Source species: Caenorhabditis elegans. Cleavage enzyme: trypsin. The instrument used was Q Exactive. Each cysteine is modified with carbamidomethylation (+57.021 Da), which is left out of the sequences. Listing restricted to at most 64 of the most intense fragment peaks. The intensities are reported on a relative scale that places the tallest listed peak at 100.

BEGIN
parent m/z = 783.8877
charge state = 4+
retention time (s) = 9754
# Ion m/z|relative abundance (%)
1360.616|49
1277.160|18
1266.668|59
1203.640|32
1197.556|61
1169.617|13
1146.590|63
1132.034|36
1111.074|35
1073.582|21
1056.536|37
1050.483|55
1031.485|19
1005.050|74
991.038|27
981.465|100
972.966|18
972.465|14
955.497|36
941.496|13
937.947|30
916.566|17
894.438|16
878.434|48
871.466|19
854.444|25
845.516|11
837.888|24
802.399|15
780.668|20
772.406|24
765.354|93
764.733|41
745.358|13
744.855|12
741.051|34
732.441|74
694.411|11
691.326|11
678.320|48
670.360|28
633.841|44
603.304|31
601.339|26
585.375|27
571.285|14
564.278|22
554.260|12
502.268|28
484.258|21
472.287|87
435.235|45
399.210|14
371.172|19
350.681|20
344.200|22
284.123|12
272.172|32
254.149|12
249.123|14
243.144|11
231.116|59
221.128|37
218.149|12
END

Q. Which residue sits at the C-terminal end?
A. R = arginine.

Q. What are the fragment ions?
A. b2 = 231.12, y2 = 272.17, b3 = 344.20, y3 = 435.24, b5-H2O = 484.26, b5 = 502.27, int(DKYF) = 554.26, y4 = 564.28, b6 = 601.34, y5 = 678.32, y12++ = 744.86, y12++ iso1 = 745.36, y6 = 765.35, b9 = 772.41, y14++ = 837.89, b10 = 871.47, y7 = 878.43, y15++ = 894.44, y16++ = 937.95, y17-H2O++ = 972.47, y17-H2O++ iso1 = 972.97, y17++ = 981.47, y9 = 1050.48, y10 = 1197.56, y11 = 1360.62

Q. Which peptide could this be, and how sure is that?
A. MVLSAVGGGVSNVSSLADKYFGDLSNEYPR [99%]

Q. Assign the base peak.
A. The peak at m/z 981.465 comes from y17++, that is, the last 17 residues (SSLADKYFGDLSNEYPR), charge 2+.